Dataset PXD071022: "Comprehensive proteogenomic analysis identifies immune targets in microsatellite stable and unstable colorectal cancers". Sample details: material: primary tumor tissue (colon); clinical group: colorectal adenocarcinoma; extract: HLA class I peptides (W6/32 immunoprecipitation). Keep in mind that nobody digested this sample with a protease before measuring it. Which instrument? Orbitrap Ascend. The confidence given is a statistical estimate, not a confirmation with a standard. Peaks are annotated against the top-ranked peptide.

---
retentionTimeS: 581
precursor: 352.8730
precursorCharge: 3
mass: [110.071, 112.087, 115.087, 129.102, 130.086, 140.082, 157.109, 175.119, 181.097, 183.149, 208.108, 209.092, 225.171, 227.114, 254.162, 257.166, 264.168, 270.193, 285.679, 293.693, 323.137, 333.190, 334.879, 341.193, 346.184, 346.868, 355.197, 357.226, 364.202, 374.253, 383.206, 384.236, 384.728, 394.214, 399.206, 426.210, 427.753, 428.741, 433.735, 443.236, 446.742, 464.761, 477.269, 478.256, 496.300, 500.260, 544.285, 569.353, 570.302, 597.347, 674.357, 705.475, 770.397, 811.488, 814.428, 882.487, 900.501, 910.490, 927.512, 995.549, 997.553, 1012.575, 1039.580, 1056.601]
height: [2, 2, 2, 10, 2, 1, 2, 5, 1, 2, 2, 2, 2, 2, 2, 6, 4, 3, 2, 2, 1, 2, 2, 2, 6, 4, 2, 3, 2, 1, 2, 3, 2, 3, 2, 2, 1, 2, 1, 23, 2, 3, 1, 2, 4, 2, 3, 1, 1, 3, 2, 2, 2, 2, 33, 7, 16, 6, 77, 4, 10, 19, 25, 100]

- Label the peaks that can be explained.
  y1 +R 175.119
y3 +GN 346.184
y4 +P 443.236
y5 +T 544.285
y7²⁺ +SR 394.214
y8 +L 900.501
b2 +RL 270.193
b3 +S 357.226
b4²⁺ +R 257.166
b7²⁺ +TPG 384.728
b8 +N 882.487
y1-H2O 157.109
y4-NH3 426.210
y7-NH3 770.397
b4-NH3 496.300
b5-NH3 597.347
parent-H2O³⁺ 346.868
parent 1056.601
R-NH3 immonium 112.087

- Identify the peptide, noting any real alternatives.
  RLSRTPGNR [almost certain]

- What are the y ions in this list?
  y1, y3, y4, y5, y7 and y8.